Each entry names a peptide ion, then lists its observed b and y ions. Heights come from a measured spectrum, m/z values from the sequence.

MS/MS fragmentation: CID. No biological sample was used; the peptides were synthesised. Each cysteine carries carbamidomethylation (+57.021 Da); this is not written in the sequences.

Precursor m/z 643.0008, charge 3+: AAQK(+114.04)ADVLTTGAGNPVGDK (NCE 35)
262.140 20 y2+
271.140 20 b3+
315.166 10 y6++
319.161 130 y3+
343.677 20 y7++
379.196 20 y8++
399.709 30 b7++
407.706 30 y9++
418.230 10 y4+
456.251 110 b8++
458.230 190 y10++
506.775 200 b9++
508.754 190 y11++
513.278 90 b4+
515.282 250 y5+
557.299 200 b10++
565.296 110 y12++
584.315 190 b5+
585.809 400 b11++
614.830 110 y13++
621.328 999 b12++
629.325 210 y6+
649.839 30 b13++
672.344 50 y14++
686.347 909 y7+
699.342 100 b6+
706.860 320 b14++
707.862 70 y15++
755.386 30 b15++
757.384 300 y8+
798.410 120 b7+
804.921 270 b16++
814.405 689 y9+
828.931 70 y16++
833.431 70 b17++
890.945 100 b18++
892.961 100 y17++
911.495 150 b8+
915.453 190 y10+
1012.542 70 b9+
1016.501 90 y11+
1113.590 20 b10+

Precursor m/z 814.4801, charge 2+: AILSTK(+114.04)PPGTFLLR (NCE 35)
298.213 20 b3+
385.245 10 b4+
413.245 20 b7++
450.769 30 y8++
548.355 10 y4+
571.838 40 y9++
622.362 30 y10++
665.878 60 y11++
706.425 10 y6+
722.420 70 y12++
728.430 260 b6+
803.477 30 y7+
900.530 999 y8+
1142.668 60 y9+
1243.716 20 y10+
1330.748 30 y11+

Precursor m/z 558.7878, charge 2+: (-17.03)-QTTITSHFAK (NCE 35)
213.087 10 b2+
218.150 50 y2+
295.158 10 y5++
314.135 60 b3+
365.218 140 y3+
402.224 70 y7++
427.219 90 b4+
450.217 10 b8++
452.748 80 y8++
485.735 30 b9++
502.277 140 y4+
503.272 40 y9++
528.266 260 b5+
589.309 360 y5+
615.298 20 b6+
690.357 999 y6+
752.357 80 b7+
803.441 70 y7+
899.426 120 b8+
970.463 210 b9+